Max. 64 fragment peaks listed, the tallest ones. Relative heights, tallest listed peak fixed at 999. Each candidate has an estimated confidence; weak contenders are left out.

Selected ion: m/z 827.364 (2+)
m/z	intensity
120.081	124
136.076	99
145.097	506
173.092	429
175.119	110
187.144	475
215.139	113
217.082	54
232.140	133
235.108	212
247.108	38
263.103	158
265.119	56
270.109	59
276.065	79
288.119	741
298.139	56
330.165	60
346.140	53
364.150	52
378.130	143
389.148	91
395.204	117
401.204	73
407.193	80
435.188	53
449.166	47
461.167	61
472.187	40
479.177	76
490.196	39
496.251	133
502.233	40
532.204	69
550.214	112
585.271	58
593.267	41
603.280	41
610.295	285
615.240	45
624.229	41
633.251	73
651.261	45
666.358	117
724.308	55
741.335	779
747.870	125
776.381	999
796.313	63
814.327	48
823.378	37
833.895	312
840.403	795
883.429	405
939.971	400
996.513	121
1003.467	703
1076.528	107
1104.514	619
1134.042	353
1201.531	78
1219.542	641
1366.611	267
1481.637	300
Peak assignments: 175.12 is y1 +R | 232.14 is y2 +G | 395.20 is y3 +Y | 496.25 is y4 +T | 610.30 is y5 +N | 741.34 is y6 +M | 840.40 is y7 +V | 1003.47 is y8 +Y | 502.23 is y8(2+) | 1104.51 is y9 +T | 1219.54 is y10 +D | 1366.61 is y11 +F | 1481.64 is y12 +D | 173.09 is b2 +TA | 288.12 is b3 +D | 435.19 is b4 +F | 550.21 is b5 +D | 651.26 is b6 +T | 814.33 is b7 +Y | 593.27 is y5-NH3 | 724.31 is y6-NH3 | 823.38 is y7-NH3 | 1201.53 is y10-H2O | 270.11 is b3-H2O | 532.20 is b5-H2O | 633.25 is b6-H2O | 796.31 is b7-H2O | 145.10 is a2 | 407.19 is a4 | 217.08 is int(DT) | 235.11 is int(DF-CO) | 247.11 is int(TY-H2O) | 263.10 is int(DF) | 265.12 is int(TY) | 346.14 is int(FDT-H2O) | 364.15 is int(FDT) | 378.13 is int(DFD) | 449.17 is int(ADFD) | 479.18 is int(DFDT) | 120.08 is imm. F | 136.08 is imm. Y
Assignment: TADFDTYVMNTYGR [very strong, 99%]
Modified residues: none
Calculated mass: 1652.7141 Da
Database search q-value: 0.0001
Protein's organism: Synechocystis sp.
Precursor neutral mass: 1652.713 Da
Residues whose order the peaks leave open: T1-A2

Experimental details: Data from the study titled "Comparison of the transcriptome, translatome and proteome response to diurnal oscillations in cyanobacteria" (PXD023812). This sample is of Synechocystis sp. PCC 6803 substr. GT-I origin. Conditions of this sample: strain: PCC 6803 substrain GT-I; material: cells; medium: BG-11; setting: turbidostat photobioreactor, artificial day-night light regime, 7% CO2. Cleaved with trypsin. MS instrument: Q Exactive HF | fragmentation: HCD.